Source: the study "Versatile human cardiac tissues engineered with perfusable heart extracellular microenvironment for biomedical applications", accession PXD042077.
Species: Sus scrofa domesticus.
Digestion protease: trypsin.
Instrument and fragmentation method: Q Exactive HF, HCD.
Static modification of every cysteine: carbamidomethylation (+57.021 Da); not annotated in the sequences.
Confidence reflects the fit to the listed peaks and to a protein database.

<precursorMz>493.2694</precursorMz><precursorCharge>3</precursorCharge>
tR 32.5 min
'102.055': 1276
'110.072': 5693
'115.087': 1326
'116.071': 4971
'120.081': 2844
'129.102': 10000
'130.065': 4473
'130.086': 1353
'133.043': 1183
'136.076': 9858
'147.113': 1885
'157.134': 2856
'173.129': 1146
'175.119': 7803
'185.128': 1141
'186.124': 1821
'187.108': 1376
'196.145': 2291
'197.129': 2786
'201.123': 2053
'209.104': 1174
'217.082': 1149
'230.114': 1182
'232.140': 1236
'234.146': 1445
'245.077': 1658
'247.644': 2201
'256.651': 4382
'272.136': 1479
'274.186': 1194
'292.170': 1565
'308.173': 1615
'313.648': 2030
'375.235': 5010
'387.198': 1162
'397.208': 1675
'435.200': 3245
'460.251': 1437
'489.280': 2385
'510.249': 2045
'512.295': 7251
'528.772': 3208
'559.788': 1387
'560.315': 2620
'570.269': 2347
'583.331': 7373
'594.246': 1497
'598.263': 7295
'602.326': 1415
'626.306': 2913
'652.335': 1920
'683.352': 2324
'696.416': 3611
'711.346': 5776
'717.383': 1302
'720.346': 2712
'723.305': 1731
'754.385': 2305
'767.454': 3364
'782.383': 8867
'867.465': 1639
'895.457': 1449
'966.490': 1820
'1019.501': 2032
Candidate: RDYYLALAHTVR
Match probability: 0.99
Molecular formula: C67H104N20O18 | Theoretical neutral mass: 1476.7837 Da | Error: +1.8 ppm | Share of listed intensity explained: 55% | Cleavages seen: 10 of 11 | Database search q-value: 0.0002 | Measured neutral mass: 1476.786 Da
Explained peaks: 110.072 imm(H), 136.076 imm(Y), 157.134 int LA-CO, 173.129 int TV-CO, 175.119 y(1), 185.128 int LA, 201.123 int TV, 209.104 int AH, 247.644 y(4)-H2O++, 256.651 y(4)++, 272.136 b(2), 274.186 y(2), 292.170 y(5)++, 375.235 y(3), 435.200 b(3), 512.295 y(4), 570.269 a(4), 583.331 y(5), 598.263 b(4), 683.352 a(5), 696.416 y(6), 711.346 b(5), 754.385 a(6), 767.454 y(7), 782.383 b(6)